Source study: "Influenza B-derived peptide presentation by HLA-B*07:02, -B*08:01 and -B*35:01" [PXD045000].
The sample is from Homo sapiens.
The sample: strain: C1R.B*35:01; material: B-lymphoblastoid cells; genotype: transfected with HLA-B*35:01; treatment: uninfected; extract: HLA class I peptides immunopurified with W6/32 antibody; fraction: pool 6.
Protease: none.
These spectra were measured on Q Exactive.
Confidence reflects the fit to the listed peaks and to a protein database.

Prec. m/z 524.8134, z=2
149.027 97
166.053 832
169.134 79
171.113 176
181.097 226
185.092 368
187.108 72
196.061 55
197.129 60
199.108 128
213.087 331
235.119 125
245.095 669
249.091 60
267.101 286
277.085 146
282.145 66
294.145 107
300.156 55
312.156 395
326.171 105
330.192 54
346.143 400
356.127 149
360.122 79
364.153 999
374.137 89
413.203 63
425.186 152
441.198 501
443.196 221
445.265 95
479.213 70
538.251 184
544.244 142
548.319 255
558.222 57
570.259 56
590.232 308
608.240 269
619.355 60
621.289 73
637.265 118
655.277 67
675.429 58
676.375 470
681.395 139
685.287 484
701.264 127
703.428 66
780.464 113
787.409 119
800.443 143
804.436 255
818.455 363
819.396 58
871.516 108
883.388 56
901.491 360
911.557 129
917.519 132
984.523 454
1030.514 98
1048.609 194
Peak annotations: {"235.119": "b(2)", "330.192": "b(3)-H2O", "445.265": "y(4)", "675.429": "a(6)", "703.428": "b(6)", "800.443": "b(7)-H2O", "818.455": "b(7)", "911.557": "y(8)", "917.519": "b(8)"}
Putative IDs:
- HPIKQVDVL, 90%
Modified residues: none
Calculated mass: 1047.6077 Da
Explained intensity: 9%
Protein's organism: Homo sapiens
Probable second peptide in the scan: M[Oxidation]PQGAPRLY, 2+, precursor 524.77. Ions: b(2) 245.095, y(4) 548.319, y(5) 619.355, y(6) 676.375, y(7) 804.436, y(8) 901.491